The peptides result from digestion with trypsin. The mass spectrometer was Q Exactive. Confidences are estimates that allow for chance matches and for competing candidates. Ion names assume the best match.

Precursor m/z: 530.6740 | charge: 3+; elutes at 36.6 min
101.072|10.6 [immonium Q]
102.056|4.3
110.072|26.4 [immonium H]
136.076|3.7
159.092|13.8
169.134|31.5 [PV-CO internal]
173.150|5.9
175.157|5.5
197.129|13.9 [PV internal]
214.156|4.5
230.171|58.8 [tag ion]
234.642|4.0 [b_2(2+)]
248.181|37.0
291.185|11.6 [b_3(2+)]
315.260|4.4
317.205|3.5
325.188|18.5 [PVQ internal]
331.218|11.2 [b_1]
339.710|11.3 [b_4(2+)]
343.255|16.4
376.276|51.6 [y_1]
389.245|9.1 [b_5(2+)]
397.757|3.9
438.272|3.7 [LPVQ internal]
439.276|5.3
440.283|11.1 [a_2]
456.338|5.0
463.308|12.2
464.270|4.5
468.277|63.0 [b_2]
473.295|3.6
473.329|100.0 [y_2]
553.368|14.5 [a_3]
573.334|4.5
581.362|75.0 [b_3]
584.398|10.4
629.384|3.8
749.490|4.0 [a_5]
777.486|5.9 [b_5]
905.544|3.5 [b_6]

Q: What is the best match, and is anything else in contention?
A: [TMT6plex]-THLPVQLVPK[TMT6plex]
Reliability: near certain

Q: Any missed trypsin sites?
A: There are none.

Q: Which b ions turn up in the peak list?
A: b1, b2, b3, b4, b5 and b6.

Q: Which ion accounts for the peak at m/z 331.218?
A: The peak at m/z 331.218 belongs to b_1, i.e. the first residue (T), charge 1+.